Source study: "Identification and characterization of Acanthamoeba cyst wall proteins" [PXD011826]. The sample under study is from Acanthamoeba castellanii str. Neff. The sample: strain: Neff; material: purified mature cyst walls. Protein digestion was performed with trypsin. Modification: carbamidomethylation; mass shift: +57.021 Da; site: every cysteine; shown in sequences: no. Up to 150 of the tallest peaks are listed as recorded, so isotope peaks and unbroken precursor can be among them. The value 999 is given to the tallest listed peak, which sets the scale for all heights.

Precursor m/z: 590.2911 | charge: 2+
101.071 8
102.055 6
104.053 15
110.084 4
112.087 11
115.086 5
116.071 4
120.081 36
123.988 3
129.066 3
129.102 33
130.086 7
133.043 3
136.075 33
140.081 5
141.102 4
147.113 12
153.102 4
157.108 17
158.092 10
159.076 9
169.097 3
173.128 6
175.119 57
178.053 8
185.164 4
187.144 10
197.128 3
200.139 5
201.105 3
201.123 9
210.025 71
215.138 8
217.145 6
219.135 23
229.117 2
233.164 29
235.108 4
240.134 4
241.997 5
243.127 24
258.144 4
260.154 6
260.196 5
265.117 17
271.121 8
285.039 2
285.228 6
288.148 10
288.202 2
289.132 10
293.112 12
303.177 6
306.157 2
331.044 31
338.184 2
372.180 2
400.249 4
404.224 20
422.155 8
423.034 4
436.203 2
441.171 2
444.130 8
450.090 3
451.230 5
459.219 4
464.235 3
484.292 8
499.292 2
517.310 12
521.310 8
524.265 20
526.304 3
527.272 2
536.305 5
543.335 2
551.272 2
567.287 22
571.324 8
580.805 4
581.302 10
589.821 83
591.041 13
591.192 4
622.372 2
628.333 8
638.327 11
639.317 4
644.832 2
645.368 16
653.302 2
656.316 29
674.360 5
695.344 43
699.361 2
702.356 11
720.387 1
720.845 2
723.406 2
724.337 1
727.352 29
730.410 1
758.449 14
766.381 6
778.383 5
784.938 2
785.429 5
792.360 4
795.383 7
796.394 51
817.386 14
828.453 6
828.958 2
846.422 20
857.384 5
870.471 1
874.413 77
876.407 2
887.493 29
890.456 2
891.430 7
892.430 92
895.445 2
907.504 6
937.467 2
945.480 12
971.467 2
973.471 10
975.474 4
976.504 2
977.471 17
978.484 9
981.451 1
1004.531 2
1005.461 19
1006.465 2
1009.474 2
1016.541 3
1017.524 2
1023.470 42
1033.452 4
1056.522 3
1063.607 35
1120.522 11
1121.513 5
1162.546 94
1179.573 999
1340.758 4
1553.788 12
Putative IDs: {"RMPAAEAFMR": "99%"}
Modified residues: none | Calculated monoisotopic mass: 1178.5689 Da | Mass error: -1.0 ppm | Bonds covered: 9 of 9 | Protein: mitochondrial processing peptidase (ACA1_296910, L8HK40) | Species: Acanthamoeba castellanii | Neutral mass: 1178.568 Da | Residues whose order the peaks leave open: none
Ion assignments: 175.119 [y1], 306.157 [y2], 524.265 [y4], 653.302 [y5], 724.337 [y6], 795.383 [y7], 892.430 [y8], 1023.470 [y9], 288.148 [b2], 527.272 [b5], 656.316 [b6], 727.352 [b7], 874.413 [b8], 1005.461 [b9], 157.108 [y1-H2O], 158.092 [y1-NH3], 289.132 [y2-NH3], 436.203 [y3-NH3], 271.121 [b2-NH3], 260.154 [a2], 699.361 [a7], 846.422 [a8], 977.471 [a9], 1179.573 [parent], 102.055 [imm E], 104.053 [imm M], 112.087 [imm R-NH3], 120.081 [imm F], 1006.465 [b9+i]